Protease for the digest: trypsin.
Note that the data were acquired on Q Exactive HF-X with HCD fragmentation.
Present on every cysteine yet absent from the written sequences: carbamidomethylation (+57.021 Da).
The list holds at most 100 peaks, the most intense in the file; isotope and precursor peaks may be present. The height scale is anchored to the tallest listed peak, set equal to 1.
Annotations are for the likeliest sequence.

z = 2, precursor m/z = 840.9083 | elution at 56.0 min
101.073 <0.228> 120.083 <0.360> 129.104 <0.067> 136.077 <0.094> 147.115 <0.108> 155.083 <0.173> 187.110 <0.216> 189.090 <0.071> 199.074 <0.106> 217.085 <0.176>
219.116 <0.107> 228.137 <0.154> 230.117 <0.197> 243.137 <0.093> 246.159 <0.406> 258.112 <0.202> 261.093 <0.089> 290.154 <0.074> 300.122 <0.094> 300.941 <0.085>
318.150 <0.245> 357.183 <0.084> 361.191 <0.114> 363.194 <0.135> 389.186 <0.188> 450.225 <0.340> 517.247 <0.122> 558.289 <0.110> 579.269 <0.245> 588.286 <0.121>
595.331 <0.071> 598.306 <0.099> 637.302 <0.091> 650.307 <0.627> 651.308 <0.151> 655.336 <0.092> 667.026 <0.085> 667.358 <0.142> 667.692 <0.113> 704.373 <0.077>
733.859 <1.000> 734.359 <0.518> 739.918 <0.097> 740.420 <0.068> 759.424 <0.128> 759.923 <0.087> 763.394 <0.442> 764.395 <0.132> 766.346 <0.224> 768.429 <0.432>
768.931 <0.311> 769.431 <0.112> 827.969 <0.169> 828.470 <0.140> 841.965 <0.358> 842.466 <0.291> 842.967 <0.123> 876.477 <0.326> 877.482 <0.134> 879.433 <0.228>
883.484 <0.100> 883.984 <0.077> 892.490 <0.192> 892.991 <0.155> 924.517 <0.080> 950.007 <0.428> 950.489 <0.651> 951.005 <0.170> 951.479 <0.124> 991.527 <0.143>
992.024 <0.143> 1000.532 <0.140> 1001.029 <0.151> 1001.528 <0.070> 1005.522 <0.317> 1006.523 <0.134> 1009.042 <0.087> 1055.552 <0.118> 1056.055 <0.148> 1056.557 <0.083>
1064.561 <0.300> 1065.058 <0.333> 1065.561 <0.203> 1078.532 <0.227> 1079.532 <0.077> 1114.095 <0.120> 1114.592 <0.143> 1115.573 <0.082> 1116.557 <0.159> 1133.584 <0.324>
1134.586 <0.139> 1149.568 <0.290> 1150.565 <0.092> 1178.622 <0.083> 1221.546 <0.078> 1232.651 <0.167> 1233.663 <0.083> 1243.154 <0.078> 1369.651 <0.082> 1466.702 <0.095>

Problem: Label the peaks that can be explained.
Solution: 246.159 y2, 361.191 y3, 637.302 y5, 766.346 y6, 879.433 y7, 1078.532 y9, 1149.568 y10, 1369.651 y12, 1466.702 y13, 733.859 y13++, 187.110 a2, 318.150 int(PGY), 389.186 int(PGYA), 517.247 int(PGYAQ), 588.286 int(PGYAQA), 101.073 imm(Q), 120.083 imm(F), 136.077 imm(Y), 734.359 y13++ isotope, 1079.532 y9 isotope, 1150.565 y10 isotope

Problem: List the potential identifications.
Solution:
* DVPGYAQAIEEFDAR [very strong]
Likely interfering peptide: FAIEHGIRPVVGTTGFTDTQVQELIAESSEK (4+), giving 147.115 y1, 219.116 b2, 363.194 y3, 450.225 y4, 579.269 y5, 598.306 b5, 650.307 y6, 763.394 y7, 876.477 y8, 924.517 b8, 1005.522 y9, 1133.584 y10, 1232.651 y11